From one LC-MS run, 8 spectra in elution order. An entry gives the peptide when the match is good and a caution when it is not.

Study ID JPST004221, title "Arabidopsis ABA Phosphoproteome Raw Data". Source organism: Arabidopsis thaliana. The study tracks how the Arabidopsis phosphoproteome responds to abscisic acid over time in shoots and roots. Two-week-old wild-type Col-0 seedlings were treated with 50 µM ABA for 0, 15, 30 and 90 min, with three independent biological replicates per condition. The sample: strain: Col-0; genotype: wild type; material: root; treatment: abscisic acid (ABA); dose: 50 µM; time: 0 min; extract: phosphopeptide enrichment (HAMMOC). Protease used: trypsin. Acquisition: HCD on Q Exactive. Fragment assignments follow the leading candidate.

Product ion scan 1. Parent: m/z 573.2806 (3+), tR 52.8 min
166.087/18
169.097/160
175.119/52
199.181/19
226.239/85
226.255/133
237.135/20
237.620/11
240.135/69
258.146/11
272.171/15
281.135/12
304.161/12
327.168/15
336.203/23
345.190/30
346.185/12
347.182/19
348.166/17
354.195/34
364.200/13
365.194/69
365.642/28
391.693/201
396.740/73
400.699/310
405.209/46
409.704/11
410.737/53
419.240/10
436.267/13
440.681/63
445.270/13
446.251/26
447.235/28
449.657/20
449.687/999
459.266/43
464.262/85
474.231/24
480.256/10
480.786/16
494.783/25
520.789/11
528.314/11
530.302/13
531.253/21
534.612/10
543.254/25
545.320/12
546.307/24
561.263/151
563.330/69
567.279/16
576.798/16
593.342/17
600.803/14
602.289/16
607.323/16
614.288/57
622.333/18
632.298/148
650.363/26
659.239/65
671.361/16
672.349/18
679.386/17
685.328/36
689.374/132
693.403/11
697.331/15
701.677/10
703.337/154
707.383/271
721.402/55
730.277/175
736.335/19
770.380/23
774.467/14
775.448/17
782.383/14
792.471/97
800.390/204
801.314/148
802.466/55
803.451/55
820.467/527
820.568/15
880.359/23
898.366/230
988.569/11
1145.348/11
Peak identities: 175.12: y1 +R; 304.16: y2 +E; 405.21: y3 +T; 659.24: y5 +SS[+79.9663]; 730.28: y6 +A; 365.64: y6(2+); 801.31: y7 +A; 898.37: y8 +P; 449.69: y8(2+); 365.19: b3 +QVH; 464.26: b4 +V; 563.33: b5 +V; 650.36: b6 +S; 707.38: b7 +G; 354.20: b7(2+); 820.47: b8 +L; 410.74: b8(2+); 459.27: b9(2+) +P; 494.78: b10(2+) +A; 530.30: b11(2+) +A; 474.23: y4-H3PO4; 237.62: y4-H3PO4(2+); 561.26: y5-H3PO4; 281.14: y5-H3PO4(2+); 632.30: y6-H3PO4; 703.34: y7-H3PO4; 800.39: y8-H3PO4; 880.36: y8-H2O; 400.70: y8-H3PO4(2+); 440.68: y8-H2O(2+); 347.18: b3-H2O; 348.17: b3-NH3; 446.25: b4-H2O; 447.24: b4-NH3; 545.32: b5-H2O; 546.31: b5-NH3; 689.37: b7-H2O; 345.19: b7-H2O(2+); 436.27: a4; 679.39: a7; 792.47: a8; 567.28: prec-H2O(3+); 169.10: PA internal; 237.14: VH internal; 240.14: PAA internal; 258.15: SGL internal; 327.17: PAAS internal; 336.20: VHV internal
Rank 1: QVHVVSGLPAASS[+79.9663]TER
Estimated probability: 90%
Other possibilities: QVHVVSGLPAAS[+79.9663]STER 5%
Bond coverage: 12 of 15

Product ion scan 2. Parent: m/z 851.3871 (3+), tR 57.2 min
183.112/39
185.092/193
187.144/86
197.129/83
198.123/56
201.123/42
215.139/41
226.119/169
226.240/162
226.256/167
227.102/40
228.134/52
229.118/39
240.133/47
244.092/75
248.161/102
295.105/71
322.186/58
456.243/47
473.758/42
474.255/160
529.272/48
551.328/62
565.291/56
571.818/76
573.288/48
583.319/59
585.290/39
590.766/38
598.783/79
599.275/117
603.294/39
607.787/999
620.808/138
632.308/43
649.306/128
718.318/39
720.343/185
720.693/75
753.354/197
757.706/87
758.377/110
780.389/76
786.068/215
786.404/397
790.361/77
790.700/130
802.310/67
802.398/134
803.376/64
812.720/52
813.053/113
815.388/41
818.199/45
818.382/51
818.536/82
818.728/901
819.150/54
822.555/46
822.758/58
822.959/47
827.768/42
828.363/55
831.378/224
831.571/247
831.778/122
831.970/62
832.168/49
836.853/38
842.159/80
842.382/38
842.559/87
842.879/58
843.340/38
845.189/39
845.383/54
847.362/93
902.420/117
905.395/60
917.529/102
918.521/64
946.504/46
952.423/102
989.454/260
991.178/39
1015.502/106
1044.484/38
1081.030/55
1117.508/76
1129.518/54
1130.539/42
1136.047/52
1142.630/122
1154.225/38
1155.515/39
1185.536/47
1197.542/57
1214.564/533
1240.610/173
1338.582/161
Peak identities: 322.19: y2 +FR; 573.29: y4 +NH; 815.39: y6 +NQ; 902.42: y7 +S; 989.45: y8 +S; 1117.51: y9 +Q; 1214.56: y10 +P; 607.79: y10(2+); 720.34: y12(2+) +PQ; 952.42: y16(2+); 1129.52: y19(2+) +PTR; 753.35: y19(3+); 295.11: b2 +LT[+79.9663]; 649.31: b5 +PTR; 1338.58: b11; 718.32: b12(2+) +P; 1197.54: y10-NH3; 598.78: y10-H2O(2+); 599.28: y10-NH3(2+); 197.13: b2-H3PO4; 551.33: b5-H3PO4; 1015.50: b9-H3PO4; 1240.61: b11-H3PO4; 620.81: b11-H3PO4(2+); 818.73: prec-H3PO4(3+); 845.38: prec-H2O(3+); 183.11: SL-H2O internal; 185.09: PS internal; 198.12: PQ-CO internal; 201.12: SL internal; 226.12: PQ internal
Rank 1: LT[+79.9663]PTRPSLS[+79.9663]PQPQSSNQNHFR
Estimated probability: 85%
Other possibilities: LT[+79.9663]PTRPS[+79.9663]LSPQPQSSNQNHFR 10%
Bond coverage: 10 of 20

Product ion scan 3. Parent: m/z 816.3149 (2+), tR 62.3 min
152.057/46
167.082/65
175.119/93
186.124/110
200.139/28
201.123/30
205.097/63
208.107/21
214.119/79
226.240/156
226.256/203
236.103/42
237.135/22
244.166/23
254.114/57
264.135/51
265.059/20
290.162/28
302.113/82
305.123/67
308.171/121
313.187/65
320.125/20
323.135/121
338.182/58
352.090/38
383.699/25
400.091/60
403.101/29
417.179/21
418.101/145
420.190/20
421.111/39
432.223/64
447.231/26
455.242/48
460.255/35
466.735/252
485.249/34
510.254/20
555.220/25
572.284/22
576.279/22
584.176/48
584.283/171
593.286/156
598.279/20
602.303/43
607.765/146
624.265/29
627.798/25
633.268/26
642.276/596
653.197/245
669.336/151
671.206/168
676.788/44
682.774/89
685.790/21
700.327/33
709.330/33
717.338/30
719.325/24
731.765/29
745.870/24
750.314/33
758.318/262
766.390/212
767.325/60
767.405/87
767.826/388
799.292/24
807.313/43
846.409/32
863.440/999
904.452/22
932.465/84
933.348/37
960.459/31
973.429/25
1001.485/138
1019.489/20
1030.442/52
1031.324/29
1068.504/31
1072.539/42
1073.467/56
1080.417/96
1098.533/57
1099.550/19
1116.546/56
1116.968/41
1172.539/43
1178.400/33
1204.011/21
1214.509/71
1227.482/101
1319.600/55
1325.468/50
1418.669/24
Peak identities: 175.12: y1 +R; 338.18: y2 +Y; 485.25: y3 +F; 572.28: y4 +S; 669.34: y5 +P; 766.39: y6 +P; 383.70: y6(2+); 863.44: y7 +P; 432.22: y7(2+); 1030.44: y8 +S[+79.9663]; 1214.51: y10 +PS; 607.77: y10(2+); 418.10: b3 +YSS[+79.9663]; 846.41: y7-NH3; 932.47: y8-H3PO4; 466.74: y8-H3PO4(2+); 1019.49: y9-H3PO4; 510.25: y9-H3PO4(2+); 1116.55: y10-H3PO4; 642.28: y11-H3PO4(2+); 685.79: y12-H3PO4(2+); 320.13: b3-H3PO4; 400.09: b3-H2O; 417.18: b4-H3PO4; 584.18: b5-H2O; 671.21: b6-H3PO4; 767.33: prec-H3PO4(2+); 807.31: prec-H2O(2+); 265.06: S[+79.9663]P internal; 352.09: SS[+79.9663]P internal
Rank 1: YSS[+79.9663]PSS[+79.9663]PPPSFYR
Estimated probability: 95%
Bond coverage: 9 of 12

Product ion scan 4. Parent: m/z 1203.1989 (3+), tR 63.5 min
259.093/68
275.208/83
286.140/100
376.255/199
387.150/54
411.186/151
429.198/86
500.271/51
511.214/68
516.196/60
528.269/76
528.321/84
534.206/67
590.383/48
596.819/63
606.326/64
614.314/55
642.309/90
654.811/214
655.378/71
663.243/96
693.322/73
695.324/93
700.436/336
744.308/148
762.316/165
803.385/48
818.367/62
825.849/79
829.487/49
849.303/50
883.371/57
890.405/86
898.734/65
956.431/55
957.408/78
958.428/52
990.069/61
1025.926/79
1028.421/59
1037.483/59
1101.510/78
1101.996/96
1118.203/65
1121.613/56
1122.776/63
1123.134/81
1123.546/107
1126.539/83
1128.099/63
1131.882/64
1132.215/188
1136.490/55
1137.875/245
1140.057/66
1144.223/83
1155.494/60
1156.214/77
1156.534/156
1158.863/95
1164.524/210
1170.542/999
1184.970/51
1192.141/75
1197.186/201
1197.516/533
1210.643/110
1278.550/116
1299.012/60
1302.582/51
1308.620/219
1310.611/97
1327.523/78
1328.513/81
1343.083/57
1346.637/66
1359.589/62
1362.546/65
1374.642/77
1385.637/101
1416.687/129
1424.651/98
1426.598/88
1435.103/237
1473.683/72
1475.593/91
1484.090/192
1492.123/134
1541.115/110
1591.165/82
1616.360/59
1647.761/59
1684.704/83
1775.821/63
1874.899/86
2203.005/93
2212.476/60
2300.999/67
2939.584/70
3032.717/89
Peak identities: 275.21: y2 +KK; 376.26: y3 +T; 700.44: y6 +PQV; 829.49: y7 +E; 1308.62: y11; 654.81: y11(2+); 1359.59: y24(2+); 534.21: b5; 663.24: b6 +E; 762.32: b7 +V; 890.41: b8 +K; 1416.69: b14; 1775.82: b17 +TEE; 1874.90: b18 +V; 500.27: y9-H3PO4(2+); 1210.64: y11-H3PO4; 818.37: y14-H3PO4(2+); 1310.61: y24-H3PO4(2+); 1374.64: y25-H3PO4(2+); 387.15: b4-H2O; 516.20: b5-H2O; 744.31: b7-H2O; 1101.51: b21-H3PO4(2+); 1170.54: prec-H3PO4(3+); 1197.19: prec-H2O(3+); 1197.52: prec-NH3(3+); 259.09: EE internal
Rank 1: ESSTEEVKPSASIATEEVS[+79.9663]EEPNTS[+79.9663]EPQVTKK
Estimated probability: 65%
Other possibilities: ESSTEEVKPSASIATEEVS[+79.9663]EEPNT[+79.9663]SEPQVTKK 20%

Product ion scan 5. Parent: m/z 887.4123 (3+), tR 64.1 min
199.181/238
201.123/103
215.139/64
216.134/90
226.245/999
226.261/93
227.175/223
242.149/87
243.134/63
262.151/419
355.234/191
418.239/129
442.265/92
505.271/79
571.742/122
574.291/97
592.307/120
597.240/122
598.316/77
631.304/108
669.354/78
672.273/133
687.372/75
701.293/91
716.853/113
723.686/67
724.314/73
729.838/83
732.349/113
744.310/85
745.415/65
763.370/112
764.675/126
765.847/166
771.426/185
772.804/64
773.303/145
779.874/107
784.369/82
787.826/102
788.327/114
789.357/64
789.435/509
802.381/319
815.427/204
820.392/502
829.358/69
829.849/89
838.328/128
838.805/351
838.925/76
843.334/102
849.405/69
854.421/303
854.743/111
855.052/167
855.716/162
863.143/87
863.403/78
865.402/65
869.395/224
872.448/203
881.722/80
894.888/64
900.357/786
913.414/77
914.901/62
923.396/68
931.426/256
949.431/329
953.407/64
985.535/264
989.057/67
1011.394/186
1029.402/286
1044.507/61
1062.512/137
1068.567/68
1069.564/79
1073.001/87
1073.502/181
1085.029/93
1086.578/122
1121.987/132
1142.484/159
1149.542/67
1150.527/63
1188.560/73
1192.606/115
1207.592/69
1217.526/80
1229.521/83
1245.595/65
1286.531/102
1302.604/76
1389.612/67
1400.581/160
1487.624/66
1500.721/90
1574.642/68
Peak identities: 262.15: y2 +SR; 418.24: y4 +GV; 505.27: y5 +S; 672.27: y6 +S[+79.9663]; 843.33: y8 +GN; 900.36: y9 +G; 1029.40: y10 +E; 1142.48: y11 +L; 571.74: y11(2+); 1229.52: y12 +S; 1286.53: y13 +G; 1400.58: y15 +GG; 1487.62: y16 +S; 744.31: y16(2+); 1574.64: y17 +S; 787.83: y17(2+); 894.89: y19(2+) +LT; 923.40: y20(2+) +G; 1217.53: y26(2+); 227.18: b2 +IL; 355.23: b3 +Q; 442.27: b4 +S; 687.37: b7 +SSA; 815.43: b8 +Q; 872.45: b9 +G; 985.54: b10 +L; 1086.58: b11 +T; 574.29: y6-H3PO4; 802.38: y9-H3PO4; 931.43: y10-H3PO4; 1011.39: y10-H2O; 1044.51: y11-H3PO4; 1188.56: y13-H3PO4; 1245.60: y14-H3PO4; 1302.60: y15-H3PO4; 789.36: y18-H3PO4(2+); 598.32: b6-H2O; 669.35: b7-H2O; 1068.57: b11-H2O; 1069.56: b11-NH3; 1500.72: b17-H2O; 199.18: a2; 854.74: prec-H3PO4(3+); 201.12: SL internal; 215.14: LT internal; 242.15: LQ internal; 243.13: LE internal; 788.33: y17(2+)+i
Rank 1: ILQSSSAQGLTSSGGGSLEGGNS[+79.9663]SGVSR
Estimated probability: 90%
Other possibilities: ILQSSSAQGLTSSGGGSLEGGNSS[+79.9663]GVSR 5%
Bond coverage: 20 of 27

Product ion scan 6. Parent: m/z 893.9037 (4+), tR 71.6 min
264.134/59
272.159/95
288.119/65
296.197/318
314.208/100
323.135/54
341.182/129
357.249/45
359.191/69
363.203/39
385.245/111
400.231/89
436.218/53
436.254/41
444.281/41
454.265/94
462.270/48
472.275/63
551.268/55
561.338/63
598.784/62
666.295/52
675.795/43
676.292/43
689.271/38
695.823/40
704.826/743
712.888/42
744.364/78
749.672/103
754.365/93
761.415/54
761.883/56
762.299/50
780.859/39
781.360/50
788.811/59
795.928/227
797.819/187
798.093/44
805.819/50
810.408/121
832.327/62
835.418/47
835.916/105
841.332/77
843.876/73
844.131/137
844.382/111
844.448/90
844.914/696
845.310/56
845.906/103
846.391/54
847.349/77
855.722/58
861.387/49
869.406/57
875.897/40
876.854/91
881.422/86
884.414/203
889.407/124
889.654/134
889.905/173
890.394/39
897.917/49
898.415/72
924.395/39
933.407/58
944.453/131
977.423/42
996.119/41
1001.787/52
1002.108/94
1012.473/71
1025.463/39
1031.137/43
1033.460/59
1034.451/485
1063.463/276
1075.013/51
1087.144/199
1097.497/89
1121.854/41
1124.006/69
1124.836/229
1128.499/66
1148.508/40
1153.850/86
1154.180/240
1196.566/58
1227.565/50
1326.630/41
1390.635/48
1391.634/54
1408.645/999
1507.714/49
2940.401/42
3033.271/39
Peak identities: 551.27: y5; 666.30: y6 +D; 881.42: y8 +SK; 1097.50: y10 +TD; 1196.57: y11 +V; 598.78: y11(2+); 1408.65: y13 +PD; 704.83: y13(2+); 1507.71: y14 +V; 754.37: y14(2+); 897.92: y17(2+) +SEA; 1012.47: y20(2+) +ASA; 1002.11: y29(3+); 1034.45: y30(3+) +P; 1063.46: y31(3+) +S; 1087.14: y32(3+) +A; 1124.84: y33(3+) +L; 843.88: y33(4+); 1153.85: y34(3+) +S; 314.21: b3 +ISL; 385.25: b4 +A; 472.28: b5 +S; 889.91: b18(2+); 933.41: b19(2+) +S; 1033.46: b21(2+) +EA; 1390.64: y13-H2O; 695.82: y13-H2O(2+); 781.36: y15-NH3(2+); 296.20: b3-H2O; 454.27: b5-H2O; 357.25: a4; 444.28: a5; 869.41: prec-H3PO4(4+); 889.41: prec-H2O(4+); 889.65: prec-NH3(4+); 272.16: SLA internal; 288.12: ASE internal; 341.18: PDK internal; 359.19: SLAS internal; 844.13: y33(4+)+i; 844.38: y33(4+)+2i; 898.42: y17(2+)+i; 1154.18: y34(3+)+i; 1391.63: y13-H2O+i
Rank 1: ISLASPAETS[+79.9663]PDKGDASASEAVPDVTDSKDTSESK
Estimated probability: 80%
Other possibilities: ISLASPAET[+79.9663]SPDKGDASASEAVPDVTDSKDTSESK 10%
Protein: Actin-related protein 9 (ARP9, Q9LSW2)

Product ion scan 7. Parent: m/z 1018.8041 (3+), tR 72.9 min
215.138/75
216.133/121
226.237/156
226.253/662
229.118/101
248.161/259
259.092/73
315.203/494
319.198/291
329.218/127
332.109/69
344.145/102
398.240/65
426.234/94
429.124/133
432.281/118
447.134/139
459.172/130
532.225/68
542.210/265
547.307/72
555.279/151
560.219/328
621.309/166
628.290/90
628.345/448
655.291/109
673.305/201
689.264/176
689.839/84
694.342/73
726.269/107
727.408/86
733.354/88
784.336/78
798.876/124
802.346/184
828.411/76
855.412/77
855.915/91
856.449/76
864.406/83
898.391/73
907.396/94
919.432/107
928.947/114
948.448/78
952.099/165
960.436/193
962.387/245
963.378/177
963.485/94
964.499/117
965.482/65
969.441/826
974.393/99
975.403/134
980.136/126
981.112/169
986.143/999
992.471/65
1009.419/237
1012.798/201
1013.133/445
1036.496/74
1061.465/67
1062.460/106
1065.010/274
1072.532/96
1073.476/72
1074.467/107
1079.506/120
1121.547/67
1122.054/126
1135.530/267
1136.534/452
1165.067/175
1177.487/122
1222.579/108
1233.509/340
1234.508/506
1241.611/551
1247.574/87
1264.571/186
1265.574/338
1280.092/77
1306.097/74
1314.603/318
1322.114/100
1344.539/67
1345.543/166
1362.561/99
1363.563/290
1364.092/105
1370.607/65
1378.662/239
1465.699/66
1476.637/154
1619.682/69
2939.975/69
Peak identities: 315.20: y3 +PAK; 1241.61: y12; 621.31: y12(2+); 1378.66: y13 +H; 689.84: y13(2+); 1465.70: y14 +S; 733.35: y14(2+); 798.88: y15(2+) +M; 855.41: y16(2+) +L; 928.95: y17(2+) +F; 1036.50: y19(2+) +SQ; 1065.01: y20(2+) +G; 1121.55: y21(2+) +L; 1165.07: y22(2+) +S; 1222.58: y23(2+) +D; 1280.09: y24(2+) +D; 952.10: y26(3+) +KS[+79.9663]; 329.22: b3 +LSK; 726.27: b6 +S[+79.9663]DD; 907.40: b16(2+); 1370.61: b25(2+); 426.23: y4-H2O; 555.28: y5-NH3; 1314.60: y25-H3PO4(2+); 398.24: b4-H3PO4; 628.29: b6-H3PO4; 828.41: b8-H3PO4; 898.39: b16-H2O(2+); 986.14: prec-H3PO4(3+); 1012.80: prec-H2O(3+); 1013.13: prec-NH3(3+); 855.92: y16(2+)+i; 1122.05: y21(2+)+i
Rank 1: LSKS[+79.9663]DDSLGSQFLMSHPQASTGQQEPAK
Estimated probability: 95%
Bond coverage: 15 of 27

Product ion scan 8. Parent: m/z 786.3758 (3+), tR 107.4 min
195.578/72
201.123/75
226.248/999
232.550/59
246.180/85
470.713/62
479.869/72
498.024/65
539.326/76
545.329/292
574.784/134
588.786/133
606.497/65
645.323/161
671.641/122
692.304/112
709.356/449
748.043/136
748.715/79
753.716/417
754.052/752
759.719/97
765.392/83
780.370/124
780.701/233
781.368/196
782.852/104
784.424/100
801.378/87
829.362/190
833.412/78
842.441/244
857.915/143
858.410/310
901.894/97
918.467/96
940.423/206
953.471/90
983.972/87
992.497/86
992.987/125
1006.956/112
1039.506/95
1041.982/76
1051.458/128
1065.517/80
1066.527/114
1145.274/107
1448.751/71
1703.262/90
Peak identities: 246.18: y2 +VK; 545.33: y5 +PTT; 940.42: y8 +PMS[+79.9663]; 470.71: y8(2+); 833.41: y14(2+); 983.97: y16(2+) +WD; 692.30: b5; 829.36: b6 +H; 1039.51: b8 +PL; 588.79: b9(2+) +H; 645.32: b10(2+) +L; 709.36: b11(2+) +Q; 842.44: y8-H3PO4; 1051.46: y9-NH3; 784.42: y14-H3PO4(2+); 992.50: y17-H3PO4(2+); 857.92: b14-H3PO4(2+); 753.72: prec-H3PO4(3+); 780.37: prec-H2O(3+); 780.70: prec-NH3(3+); 201.12: TV internal; 754.05: prec-H3PO4(3+)+i
Rank 1: KFDWDHPLHLQPMS[+79.9663]PTTVK
Estimated probability: 99%
Bond coverage: 9 of 18